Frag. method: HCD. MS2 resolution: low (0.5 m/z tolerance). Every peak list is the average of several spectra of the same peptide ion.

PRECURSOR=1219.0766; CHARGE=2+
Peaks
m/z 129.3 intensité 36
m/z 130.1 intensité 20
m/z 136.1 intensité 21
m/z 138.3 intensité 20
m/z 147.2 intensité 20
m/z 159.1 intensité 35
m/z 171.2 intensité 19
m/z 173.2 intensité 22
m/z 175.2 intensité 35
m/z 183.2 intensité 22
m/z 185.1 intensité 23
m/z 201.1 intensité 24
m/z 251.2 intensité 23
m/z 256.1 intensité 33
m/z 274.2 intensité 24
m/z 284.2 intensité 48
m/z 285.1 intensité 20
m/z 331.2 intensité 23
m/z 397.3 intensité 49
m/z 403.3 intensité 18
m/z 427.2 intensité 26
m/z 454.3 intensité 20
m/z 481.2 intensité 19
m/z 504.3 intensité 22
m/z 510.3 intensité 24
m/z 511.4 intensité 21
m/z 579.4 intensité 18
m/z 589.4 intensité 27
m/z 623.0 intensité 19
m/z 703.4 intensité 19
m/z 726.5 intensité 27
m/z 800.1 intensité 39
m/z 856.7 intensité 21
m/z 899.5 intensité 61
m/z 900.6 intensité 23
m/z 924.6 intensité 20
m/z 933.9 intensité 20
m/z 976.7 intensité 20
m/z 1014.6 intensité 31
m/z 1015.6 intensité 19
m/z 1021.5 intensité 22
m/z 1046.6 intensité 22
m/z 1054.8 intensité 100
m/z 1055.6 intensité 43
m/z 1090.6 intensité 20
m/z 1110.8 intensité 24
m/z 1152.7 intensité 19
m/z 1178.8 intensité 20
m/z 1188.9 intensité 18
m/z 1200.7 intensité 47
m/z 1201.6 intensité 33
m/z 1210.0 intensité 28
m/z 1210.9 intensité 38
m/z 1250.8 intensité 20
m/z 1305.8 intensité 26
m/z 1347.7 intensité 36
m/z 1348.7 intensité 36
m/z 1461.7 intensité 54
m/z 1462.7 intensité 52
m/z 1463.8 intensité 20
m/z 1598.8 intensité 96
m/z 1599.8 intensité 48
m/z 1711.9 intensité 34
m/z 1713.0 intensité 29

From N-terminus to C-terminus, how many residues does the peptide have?
It contains 20 residues.

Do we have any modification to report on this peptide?
The answer is no.

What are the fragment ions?
y1 +R = 175.2, y2 +V = 274.2, y3 +E = 403.3, y5 +GE = 589.4, y7 +FY = 899.5, y8 +D = 1014.6, y10 +GE = 1200.7, y11 +F = 1347.7, y12 +N = 1461.7, y13 +H = 1598.8, y13 2+ = 800.1, y14 +L = 1711.9, y14 2+ = 856.7, y17 2+ +PWL = 1054.8, b2 +TV = 201.1, b4 +EP = 427.2, b6 +WL = 726.5, b8 +LH = 976.7, b9 +N = 1090.6, b2-H2O = 183.2, a2 = 173.2, prec-H2O 2+ = 1210.0, imm Y = 136.1, imm W = 159.1, y7 M+1 = 900.6, y8 M+1 = 1015.6, y10 M+1 = 1201.6, y11 M+1 = 1348.7, y12 M+1 = 1462.7, y13 M+1 = 1599.8, y14 M+1 = 1713.0

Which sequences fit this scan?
{"TVEPWLLHNFGEDFYGEEVR": 0.99}

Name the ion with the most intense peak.
Assignment for m/z 1054.8: y17 2+, i.e. the last 17 residues (PWLLHNFGEDFYGEEVR), charge 2+.

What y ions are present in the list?
y1, y2, y3, y5, y7, y8, y10, y11, y12, y13, y14 and y17.

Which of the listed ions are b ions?
b2, b4, b6, b8 and b9.